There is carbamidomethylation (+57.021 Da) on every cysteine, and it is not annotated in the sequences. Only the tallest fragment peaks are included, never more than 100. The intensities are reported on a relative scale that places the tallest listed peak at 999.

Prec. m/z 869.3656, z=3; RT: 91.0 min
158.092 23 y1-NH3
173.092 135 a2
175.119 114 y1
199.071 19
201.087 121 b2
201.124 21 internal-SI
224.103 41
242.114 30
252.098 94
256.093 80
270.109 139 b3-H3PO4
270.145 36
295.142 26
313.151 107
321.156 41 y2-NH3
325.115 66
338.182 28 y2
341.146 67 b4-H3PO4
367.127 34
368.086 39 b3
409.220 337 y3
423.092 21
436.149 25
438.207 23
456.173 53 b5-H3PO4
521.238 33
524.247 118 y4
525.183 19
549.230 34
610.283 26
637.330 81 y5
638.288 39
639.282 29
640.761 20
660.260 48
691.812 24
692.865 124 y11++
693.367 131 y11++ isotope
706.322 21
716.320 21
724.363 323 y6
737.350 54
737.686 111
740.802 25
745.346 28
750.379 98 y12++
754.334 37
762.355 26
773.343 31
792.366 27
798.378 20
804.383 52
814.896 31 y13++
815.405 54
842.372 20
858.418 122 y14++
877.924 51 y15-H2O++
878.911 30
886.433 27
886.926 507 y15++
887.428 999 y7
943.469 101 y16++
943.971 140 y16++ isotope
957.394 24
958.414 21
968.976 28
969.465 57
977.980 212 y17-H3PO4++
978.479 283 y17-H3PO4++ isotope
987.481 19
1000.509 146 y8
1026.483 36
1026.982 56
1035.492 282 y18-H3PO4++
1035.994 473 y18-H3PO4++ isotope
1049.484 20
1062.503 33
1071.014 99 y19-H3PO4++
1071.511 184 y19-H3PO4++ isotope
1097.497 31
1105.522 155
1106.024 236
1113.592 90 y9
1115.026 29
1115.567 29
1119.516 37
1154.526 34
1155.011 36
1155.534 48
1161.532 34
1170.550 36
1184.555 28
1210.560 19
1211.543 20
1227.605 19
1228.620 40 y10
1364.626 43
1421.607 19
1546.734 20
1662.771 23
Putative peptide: AES[Phospho]ADS[Phospho]LGSEDRDLLYSIDAYR, high, 99%
PTMs: phosphorylation on S3 and phosphorylation on S6
Chemical formula: C103H162N28O47P2
Mass error: +4.9 ppm
Backbone bonds with an ion: 18 of 21
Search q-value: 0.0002
From protein: Anillin (Anln, Q8K298)
Protein positions: 651-672
Taxon: Mus musculus

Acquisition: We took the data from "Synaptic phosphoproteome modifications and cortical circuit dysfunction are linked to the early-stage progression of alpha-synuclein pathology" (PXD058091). The sample was obtained from Mus musculus. Conditions of this sample: strain: C57; material: sensorimotor cortex homogenate; treatment: monomeric alpha-synuclein (control); time: 3 months post-injection; extract: phosphopeptide enrichment (PolyMAC). The enzyme used for digestion was trypsin. The fragmentation method was HCD, and the measurements were made on Orbitrap Fusion Lumos.